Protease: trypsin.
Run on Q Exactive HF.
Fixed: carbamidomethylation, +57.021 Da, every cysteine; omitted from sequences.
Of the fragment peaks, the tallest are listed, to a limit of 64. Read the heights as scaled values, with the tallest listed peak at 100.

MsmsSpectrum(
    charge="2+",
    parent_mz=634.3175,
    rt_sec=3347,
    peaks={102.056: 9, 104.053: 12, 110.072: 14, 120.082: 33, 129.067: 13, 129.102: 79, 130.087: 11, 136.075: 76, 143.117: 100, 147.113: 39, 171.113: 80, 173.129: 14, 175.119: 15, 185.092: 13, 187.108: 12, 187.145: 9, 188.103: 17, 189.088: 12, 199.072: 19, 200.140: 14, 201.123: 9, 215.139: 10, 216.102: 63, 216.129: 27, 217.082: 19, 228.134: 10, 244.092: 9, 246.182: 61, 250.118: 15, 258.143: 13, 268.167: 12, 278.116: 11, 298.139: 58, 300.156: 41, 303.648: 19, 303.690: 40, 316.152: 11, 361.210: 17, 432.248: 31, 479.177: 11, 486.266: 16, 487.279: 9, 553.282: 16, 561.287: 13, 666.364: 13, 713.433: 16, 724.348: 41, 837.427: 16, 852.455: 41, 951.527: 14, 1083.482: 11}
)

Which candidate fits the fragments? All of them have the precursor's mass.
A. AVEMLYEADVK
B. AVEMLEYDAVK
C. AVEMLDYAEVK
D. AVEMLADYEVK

A. Matched b and y ion counts: 9 for A, 7 for B, 6 for C and 6 for D.

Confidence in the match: 99%
Assignments: y1 = 147.113, y2 = 246.182, y3 = 361.210, y4 = 432.248, y5 = 561.287, y6 = 724.348, y7 = 837.427, b2 = 171.113, b3 = 300.156, y1-18 = 129.102, y1-17 = 130.087, a2 = 143.117, int. YEAD = 479.177, E immonium = 102.056, M immonium = 104.053, Y immonium = 136.075